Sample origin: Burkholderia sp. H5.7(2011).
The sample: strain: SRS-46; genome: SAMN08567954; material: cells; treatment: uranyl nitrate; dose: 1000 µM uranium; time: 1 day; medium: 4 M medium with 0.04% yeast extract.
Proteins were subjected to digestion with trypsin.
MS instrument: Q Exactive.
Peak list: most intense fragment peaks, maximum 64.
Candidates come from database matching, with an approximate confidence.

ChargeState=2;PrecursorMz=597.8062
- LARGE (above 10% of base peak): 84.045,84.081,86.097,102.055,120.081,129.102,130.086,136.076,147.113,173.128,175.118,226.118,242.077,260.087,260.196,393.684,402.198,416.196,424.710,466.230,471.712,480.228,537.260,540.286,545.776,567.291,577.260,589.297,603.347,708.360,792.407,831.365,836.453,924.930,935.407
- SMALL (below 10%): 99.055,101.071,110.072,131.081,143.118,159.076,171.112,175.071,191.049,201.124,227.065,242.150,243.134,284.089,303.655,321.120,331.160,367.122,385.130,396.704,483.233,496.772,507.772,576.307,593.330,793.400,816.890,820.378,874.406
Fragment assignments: immonium K-NH3 (84.081) | immonium L/I (86.097) | immonium F (120.081) | y(1)-H2O (129.102) | y(1)-NH3 (130.086) | y(1) (147.113) | a(2) (175.071) | b(3)-H2O (242.077) | b(3) (260.087) | y(2) (260.196) | y(9) 2+ (496.772) | y(10) 2+ (540.286) | y(5)-NH3 (576.307) | precursor-NH3 2+ (589.297) | y(5) (593.330) | y(6) (708.360) | b(8) (820.378) | y(7) (836.453) | b(9) (935.407)
Proposed sequence: DSGVKDFADLK - 99%
PTMs: none; Molecular formula: C52H83N13O19; Monoisotopic mass: 1193.5928 Da; Explained intensity: 46%; Backbone bonds with an ion: 9 of 10